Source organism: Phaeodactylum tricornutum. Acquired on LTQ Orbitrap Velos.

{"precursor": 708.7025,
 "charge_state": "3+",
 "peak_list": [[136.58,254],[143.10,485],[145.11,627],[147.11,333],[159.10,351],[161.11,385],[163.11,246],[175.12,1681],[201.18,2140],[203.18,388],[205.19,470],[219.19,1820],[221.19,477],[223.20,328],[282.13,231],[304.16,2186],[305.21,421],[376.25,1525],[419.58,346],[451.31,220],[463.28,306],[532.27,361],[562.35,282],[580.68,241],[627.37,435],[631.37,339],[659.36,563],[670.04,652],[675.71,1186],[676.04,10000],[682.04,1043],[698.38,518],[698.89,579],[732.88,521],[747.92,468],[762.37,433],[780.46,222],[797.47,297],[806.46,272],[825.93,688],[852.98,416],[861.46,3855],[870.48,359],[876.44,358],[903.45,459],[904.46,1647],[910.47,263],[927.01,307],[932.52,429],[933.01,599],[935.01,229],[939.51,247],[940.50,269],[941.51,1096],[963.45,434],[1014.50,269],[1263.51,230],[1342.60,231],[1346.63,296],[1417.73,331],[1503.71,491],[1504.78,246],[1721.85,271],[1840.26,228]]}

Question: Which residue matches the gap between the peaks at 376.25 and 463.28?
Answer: The two peaks differ by 87.03; this matches serine (S), residue mass 87.03.

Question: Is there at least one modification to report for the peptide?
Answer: Yes. Mods: an iTRAQ 8-plex tag on the N-terminus, phosphorylation on S4 and an iTRAQ 8-plex tag on K5.

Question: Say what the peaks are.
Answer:
| m/z | ion |
|---|---|
| 175.12 | y1 |
| 304.16 | y2 |
| 305.21 | cleaved tag |
| 376.25 | b1 |
| 463.28 | b2 |
| 532.27 | y4 |
| 562.35 | b3 |
| 631.37 | b4-H3PO4 |
| 676.04 | prec-H3PO4³⁺ |
| 698.38 | y9²⁺ |
| 698.89 | y9²⁺ isotope |
| 732.88 | y10-H3PO4²⁺ |
| 747.92 | b9-H3PO4²⁺ |
| 762.37 | y6 |
| 797.47 | b10-H3PO4²⁺ |
| 825.93 | y12-H3PO4²⁺ |
| 876.44 | y7 |
| 963.45 | y8 |

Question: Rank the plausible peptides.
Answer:
* [+304.2054]-ASVS[+79.9663]K[+304.2054]SNMVVEER (prob. 95%)

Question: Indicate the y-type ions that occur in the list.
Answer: y1, y2, y4, y6, y7, y8 and y9.

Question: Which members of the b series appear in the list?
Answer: b1, b2 and b3.

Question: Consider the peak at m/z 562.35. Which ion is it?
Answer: It is b3 at m/z 562.35: the first 3 residues (ASV), charge 1+.